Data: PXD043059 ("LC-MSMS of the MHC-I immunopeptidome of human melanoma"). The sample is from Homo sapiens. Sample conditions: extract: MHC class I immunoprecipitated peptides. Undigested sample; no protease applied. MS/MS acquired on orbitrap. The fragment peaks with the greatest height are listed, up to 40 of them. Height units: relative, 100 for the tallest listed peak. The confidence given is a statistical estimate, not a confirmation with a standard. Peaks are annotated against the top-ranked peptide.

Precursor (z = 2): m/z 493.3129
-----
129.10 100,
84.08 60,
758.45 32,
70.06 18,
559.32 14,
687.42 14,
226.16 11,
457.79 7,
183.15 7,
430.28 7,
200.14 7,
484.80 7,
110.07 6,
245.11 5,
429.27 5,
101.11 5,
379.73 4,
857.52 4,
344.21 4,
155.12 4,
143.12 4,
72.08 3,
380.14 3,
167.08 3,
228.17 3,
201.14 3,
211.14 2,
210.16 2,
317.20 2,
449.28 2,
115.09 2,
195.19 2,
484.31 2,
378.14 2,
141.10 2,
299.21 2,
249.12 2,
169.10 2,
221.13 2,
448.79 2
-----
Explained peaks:
72.08 immonium V
84.08 immonium K-17
101.11 a1
210.16 b2-18
211.14 b2-17
228.17 b2
299.21 b3
317.20 y3
344.21 y6^2
379.73 y7^2
429.27 y8^2
430.28 y4
448.79 b8^2
484.31 precursor-18^2
484.80 precursor-17^2
559.32 y5
687.42 y6
758.45 y7
857.52 y8
Matches:
* KVAKEIARA, 99%
Mods: none; Chemical formula: C43H80N14O12; Theoretical neutral mass: 984.6080 Da; Precursor mass error: +3.3 ppm; Share of listed intensity explained: 48%; Protein match: Protein CutA (CUTA, O60888); Observed mass: 984.611 Da; Order not fixed by the main ion series: A7-R8